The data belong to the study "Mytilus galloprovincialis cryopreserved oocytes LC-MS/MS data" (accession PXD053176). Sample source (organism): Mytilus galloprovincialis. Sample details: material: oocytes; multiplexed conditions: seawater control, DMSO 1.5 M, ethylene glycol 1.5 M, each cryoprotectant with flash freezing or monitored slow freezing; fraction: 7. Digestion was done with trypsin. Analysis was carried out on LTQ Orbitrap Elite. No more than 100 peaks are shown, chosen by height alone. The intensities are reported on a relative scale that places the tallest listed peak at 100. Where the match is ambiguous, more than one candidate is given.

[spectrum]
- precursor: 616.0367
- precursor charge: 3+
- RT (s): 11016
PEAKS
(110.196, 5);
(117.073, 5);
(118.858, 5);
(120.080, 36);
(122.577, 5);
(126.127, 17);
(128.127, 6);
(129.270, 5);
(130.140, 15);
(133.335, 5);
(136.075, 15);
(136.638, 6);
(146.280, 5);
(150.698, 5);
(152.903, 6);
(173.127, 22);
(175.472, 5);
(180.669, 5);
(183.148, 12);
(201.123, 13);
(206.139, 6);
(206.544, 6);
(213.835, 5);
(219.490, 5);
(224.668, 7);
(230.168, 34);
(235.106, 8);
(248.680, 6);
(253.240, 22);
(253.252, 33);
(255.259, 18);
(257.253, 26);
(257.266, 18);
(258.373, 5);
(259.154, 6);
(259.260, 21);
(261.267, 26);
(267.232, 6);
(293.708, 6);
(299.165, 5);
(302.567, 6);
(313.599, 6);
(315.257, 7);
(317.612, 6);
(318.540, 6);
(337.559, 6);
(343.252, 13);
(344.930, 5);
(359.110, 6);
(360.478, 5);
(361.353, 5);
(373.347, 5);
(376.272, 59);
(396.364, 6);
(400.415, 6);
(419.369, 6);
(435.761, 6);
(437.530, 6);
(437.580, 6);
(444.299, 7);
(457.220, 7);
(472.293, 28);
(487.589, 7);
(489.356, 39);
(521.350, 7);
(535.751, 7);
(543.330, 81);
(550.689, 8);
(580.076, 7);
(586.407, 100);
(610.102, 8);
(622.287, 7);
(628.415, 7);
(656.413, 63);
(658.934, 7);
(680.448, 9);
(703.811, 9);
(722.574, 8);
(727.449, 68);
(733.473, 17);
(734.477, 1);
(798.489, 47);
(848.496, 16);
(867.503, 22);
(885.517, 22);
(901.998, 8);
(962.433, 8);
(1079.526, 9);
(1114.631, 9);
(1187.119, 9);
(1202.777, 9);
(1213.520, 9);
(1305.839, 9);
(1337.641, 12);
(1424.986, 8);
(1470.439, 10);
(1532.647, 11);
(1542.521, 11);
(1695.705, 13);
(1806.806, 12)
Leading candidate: (tmt)-IEALAASIDFPLK(tmt), probability 0.99
Modified residues: a TMT 6/10/11-plex tag on the N-terminus and a TMT 6/10/11-plex tag on K13
Chemical formula: C81[13C]8H146N16[15N]2O23
Calculated monoisotopic mass: 1845.1017 Da
Precursor error: -7.3 ppm
Explained intensity: 54%
Source protein: CAAX prenyl protease (MGAL_10B018540, A0A8B6HNI8)
Organism: Mytilus galloprovincialis
Neutral mass: 1845.088 Da
Ions assigned:
- 120.08: imm(F)
- 126.13: tag reporter
- 128.13: tag reporter
- 130.14: tag reporter
- 173.13: int(SI-CO)
- 201.12: int(SI)
- 230.17: whole tag
- 293.71: y3(2+)
- 315.26: a1
- 343.25: b1
- 376.27: y1
- 444.30: a2
- 472.29: b2
- 489.36: y2
- 543.33: b3
- 586.41: y3
- 628.42: a4
- 656.41: b4
- 727.45: b5
- 733.47: y4
- 734.48: y4 13C
- 798.49: b6
- 848.50: y5
- 867.50: b7-H2O
- 885.52: b7